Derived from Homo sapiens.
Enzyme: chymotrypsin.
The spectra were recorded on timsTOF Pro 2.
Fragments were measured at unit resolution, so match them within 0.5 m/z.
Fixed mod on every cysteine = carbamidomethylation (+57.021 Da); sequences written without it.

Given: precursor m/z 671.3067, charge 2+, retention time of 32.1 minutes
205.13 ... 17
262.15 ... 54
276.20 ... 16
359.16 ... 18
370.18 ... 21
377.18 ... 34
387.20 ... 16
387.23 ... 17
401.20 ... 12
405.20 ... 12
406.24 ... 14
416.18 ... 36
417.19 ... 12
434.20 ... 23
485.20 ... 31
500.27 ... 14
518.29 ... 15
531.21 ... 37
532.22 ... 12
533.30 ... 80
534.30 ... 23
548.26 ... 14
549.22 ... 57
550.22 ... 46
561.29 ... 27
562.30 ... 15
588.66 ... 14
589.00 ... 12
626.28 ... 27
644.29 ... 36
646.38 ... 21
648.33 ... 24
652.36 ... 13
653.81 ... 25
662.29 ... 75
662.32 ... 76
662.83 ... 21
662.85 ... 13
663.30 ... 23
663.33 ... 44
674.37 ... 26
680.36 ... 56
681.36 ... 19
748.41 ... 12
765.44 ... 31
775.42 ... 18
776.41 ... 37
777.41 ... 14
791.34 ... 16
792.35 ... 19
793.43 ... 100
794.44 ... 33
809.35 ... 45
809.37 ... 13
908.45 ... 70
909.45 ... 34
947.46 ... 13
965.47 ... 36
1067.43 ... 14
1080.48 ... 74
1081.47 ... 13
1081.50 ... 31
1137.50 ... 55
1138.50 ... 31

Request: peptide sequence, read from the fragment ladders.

The precursor at m/z 671.3067, charge 2+, has a neutral mass of 1340.599 Da.

y ladder, read from the C-terminal end, beginning with water plus a proton (19.018):
y1 205.13: +186.11 = W
y2 262.15: +57.02 = G
y3 377.18: +115.03 = D
y4 434.20: +57.02 = G
y5 549.22: +115.02 = D
y7 809.35: +260.13 = a gap consistent with E + M, or F + L/I, or L/I + M(+15.99), or P + Y
Difference between MH+ and the last y ion: 532.26 = an unread stretch

b ions in order from the N-terminus, measured from a proton (1.007):
b2 276.20: +275.19 = a gap consistent with C(+57.02) + D, or F + K/Q, or K/Q + M(+15.99)
b3 405.20: +129.00 = E
b4 533.30: +128.10 = K/Q
b5 680.36: +147.06 = F
b6 793.43: +113.07 = L/I
b7 908.45: +115.02 = D
b8 965.47: +57.02 = G
b9 1080.48: +115.01 = D
b10 1137.50: +57.02 = G
Taking water and the last b ion from MH+ leaves 186.10 = W

Putting the steps together: [275.19 Da]E(K/Q)FLDGDGW. This is not a full sequence. Mass does not tell L from I, so L stands for either.

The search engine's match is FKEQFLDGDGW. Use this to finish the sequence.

Gap 275.19 -> FK (275.163)
The whole peptide comes to 1340.604 Da, against 1340.599 measured.

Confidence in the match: secure
Labelled peaks: y1 205.13, y2 262.15, y3 377.18, y4 434.20, y5 549.22, y7 809.35, b2 276.20, b3 405.20, b4 533.30, b5 680.36, b6 793.43, b7 908.45, b8 965.47, b9 1080.48, b10 1137.50, y3-H2O 359.16, y7-H2O 791.34, b3-H2O 387.23, b6-H2O 775.42, b8-H2O 947.46, a5 652.36, b4 isotope 534.30, b5 isotope 681.36, b6 isotope 794.44, b7 isotope 909.45, b9 isotope 1081.47, b10 isotope 1138.50